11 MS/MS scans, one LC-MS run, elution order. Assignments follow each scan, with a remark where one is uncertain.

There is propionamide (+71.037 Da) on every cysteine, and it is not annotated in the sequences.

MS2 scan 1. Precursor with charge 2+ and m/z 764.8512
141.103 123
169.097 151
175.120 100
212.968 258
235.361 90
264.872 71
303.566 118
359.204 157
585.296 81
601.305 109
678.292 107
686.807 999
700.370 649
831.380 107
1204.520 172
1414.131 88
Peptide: GVPAGNSDTEGGQPSR (high)
Intensity explained: 57%
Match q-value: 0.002
Taxon: Bos taurus
Fragment assignments:
y14++: 686.807
y12: 1204.520
y3: 359.204
PA internal: 169.097
PA-CO internal: 141.103
y6: 601.305
y14-NH3++: 678.292
y1: 175.120

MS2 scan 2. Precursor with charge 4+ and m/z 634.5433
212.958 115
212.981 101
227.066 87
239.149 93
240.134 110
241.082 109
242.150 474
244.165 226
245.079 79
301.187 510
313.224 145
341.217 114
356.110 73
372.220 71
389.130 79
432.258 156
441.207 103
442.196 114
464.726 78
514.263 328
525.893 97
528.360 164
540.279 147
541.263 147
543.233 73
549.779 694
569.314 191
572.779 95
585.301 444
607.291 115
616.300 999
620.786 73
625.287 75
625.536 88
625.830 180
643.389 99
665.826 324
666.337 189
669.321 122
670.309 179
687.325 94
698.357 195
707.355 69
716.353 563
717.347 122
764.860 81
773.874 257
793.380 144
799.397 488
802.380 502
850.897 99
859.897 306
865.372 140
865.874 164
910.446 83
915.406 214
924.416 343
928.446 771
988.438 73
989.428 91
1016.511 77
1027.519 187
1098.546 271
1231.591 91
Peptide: QKSDVEEDGDTVSQEEDDRKPK via the M+1 peak (high)
Intensity explained: 47%
Fragment assignments:
y10++: 616.300
y12++: 716.353
y14++: 802.380
y16++: 924.416
y11++: 665.826
y15++: 859.897
y13++: 773.874
y2: 244.165
y16-H2O++: 915.406
b6-NH3: 670.309
y4: 528.360
b5-NH3: 541.263
b5-H2O: 540.279
y14-H2O++: 793.380
b6-H2O: 669.321
y10-H2O++: 607.291
b4-NH3: 442.196
b2-NH3: 240.134
b4-H2O: 441.207
y15-H2O++: 850.897
y5: 643.389
y9++: 572.779
b6: 687.325
b2-H2O: 239.149
y10: 1231.591
y13-H2O++: 764.860
DGDT internal: 389.130
y8: 1016.511
b9: 988.438
b10-H2O++: 543.233
y12-H2O++: 707.355
Looks chimeric with: VAAVETEHGSIR (2+, m/z 634.83): b3 242.150, b4 341.217, y4 432.258, y5 569.314, y6 698.357, y8 928.446, y9 1027.519, y10 1098.546

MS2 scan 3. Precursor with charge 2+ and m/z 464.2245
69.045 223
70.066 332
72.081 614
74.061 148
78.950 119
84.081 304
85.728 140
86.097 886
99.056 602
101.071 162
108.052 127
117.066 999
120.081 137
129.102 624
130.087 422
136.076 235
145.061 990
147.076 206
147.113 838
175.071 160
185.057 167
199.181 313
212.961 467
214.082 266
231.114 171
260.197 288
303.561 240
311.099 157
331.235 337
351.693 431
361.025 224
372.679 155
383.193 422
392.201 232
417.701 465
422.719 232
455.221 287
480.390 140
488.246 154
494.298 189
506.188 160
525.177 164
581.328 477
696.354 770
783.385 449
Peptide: no reliable match

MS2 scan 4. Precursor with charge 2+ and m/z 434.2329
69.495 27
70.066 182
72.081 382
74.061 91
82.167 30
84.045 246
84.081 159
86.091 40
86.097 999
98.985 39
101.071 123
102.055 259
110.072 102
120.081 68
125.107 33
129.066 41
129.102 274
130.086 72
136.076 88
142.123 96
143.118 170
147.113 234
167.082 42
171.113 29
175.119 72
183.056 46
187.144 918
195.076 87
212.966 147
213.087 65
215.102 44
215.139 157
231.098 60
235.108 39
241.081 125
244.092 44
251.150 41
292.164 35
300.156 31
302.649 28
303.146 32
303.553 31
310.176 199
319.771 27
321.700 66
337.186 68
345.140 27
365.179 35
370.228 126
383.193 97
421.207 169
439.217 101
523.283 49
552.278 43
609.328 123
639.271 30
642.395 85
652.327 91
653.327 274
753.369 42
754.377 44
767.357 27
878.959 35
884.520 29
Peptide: unidentified

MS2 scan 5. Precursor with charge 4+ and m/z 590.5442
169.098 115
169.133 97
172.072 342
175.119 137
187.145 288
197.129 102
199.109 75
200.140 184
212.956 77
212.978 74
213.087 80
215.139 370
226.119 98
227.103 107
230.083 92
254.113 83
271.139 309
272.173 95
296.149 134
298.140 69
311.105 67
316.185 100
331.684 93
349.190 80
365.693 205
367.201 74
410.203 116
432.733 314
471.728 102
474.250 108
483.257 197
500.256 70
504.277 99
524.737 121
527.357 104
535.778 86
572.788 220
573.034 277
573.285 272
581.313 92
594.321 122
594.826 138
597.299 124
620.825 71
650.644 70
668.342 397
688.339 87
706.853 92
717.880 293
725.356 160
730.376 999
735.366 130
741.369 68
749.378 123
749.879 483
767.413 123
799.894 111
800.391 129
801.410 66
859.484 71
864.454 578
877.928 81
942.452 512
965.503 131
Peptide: unidentified

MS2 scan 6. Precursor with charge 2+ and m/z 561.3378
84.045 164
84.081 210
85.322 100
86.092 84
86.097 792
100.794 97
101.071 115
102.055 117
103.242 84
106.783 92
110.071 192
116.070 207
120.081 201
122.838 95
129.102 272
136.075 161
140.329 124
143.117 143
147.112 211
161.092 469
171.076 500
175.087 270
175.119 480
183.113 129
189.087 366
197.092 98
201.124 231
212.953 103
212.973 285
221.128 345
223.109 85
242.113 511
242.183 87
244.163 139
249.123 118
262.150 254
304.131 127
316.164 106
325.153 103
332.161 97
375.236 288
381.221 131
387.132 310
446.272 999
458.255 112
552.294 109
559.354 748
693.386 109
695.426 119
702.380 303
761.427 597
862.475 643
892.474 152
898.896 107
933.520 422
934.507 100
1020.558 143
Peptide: no reliable match

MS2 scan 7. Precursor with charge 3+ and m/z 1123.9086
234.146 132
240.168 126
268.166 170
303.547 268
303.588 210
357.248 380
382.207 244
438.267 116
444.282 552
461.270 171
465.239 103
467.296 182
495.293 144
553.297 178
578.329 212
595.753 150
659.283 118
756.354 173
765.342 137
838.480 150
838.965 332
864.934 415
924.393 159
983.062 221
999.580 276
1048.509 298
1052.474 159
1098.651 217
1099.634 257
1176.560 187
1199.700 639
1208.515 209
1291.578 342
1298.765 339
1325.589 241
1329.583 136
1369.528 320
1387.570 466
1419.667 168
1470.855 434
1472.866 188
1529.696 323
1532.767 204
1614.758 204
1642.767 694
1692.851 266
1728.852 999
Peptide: none found
A peptide near this m/z would explain some peaks: TVIGDHGDEQSSVFGIPVLQDGASEEEINLSK (3+, m/z 1124.21): y2 234.146, y4 461.270, y9 1048.509, b13 1325.589, y13 1419.667, b15 1529.696, b16 1642.767

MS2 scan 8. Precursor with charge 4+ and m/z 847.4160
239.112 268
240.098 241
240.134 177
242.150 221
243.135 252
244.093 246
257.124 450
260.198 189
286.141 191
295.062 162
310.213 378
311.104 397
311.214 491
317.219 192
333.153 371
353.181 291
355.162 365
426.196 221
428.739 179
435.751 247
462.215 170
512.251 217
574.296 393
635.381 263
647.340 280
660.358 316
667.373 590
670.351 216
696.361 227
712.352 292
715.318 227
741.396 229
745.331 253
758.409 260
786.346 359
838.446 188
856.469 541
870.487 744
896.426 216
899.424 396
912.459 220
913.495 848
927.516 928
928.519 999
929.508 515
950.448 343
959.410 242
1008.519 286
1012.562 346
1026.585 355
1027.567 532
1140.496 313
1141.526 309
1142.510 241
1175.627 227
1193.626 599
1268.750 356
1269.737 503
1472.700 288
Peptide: no peptide assigned

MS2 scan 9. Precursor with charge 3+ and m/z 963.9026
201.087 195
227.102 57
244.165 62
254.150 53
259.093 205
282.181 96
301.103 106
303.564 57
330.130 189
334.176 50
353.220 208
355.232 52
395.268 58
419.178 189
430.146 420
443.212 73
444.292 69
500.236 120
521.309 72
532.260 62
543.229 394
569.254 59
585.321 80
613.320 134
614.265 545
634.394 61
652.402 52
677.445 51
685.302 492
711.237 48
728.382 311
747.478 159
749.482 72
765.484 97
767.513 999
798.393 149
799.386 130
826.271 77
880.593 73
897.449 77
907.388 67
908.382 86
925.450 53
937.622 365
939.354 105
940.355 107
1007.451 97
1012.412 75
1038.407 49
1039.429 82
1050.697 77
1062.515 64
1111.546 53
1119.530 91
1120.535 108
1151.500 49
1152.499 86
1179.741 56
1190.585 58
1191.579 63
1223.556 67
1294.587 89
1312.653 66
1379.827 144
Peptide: no reliable match

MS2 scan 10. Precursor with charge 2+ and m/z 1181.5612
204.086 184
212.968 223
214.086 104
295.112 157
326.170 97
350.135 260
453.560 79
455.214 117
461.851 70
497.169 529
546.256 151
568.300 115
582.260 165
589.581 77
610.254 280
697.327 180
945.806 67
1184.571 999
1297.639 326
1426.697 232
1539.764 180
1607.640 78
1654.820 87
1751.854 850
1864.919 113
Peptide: no reliable match

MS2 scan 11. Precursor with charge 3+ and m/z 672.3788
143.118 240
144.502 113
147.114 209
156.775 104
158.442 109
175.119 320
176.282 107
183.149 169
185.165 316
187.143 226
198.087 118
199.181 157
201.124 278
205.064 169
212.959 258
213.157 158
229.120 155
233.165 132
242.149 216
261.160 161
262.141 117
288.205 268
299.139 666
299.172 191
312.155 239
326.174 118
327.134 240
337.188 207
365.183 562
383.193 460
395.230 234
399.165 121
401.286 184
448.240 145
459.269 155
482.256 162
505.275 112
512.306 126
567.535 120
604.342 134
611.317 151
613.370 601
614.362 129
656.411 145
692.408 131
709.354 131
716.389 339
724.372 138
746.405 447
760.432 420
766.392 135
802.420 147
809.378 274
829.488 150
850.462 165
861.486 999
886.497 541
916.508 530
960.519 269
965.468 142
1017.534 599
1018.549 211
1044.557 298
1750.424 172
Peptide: unassigned

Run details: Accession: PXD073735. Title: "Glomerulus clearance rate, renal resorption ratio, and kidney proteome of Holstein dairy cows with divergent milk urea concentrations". Derived from Bos taurus. Recorded for this sample: strain: German Holstein; material: kidney cortex and medulla; medium: total mixed ration, 15% crude protein. The digest was prepared with trypsin. Instrument of acquisition: Q Exactive HF.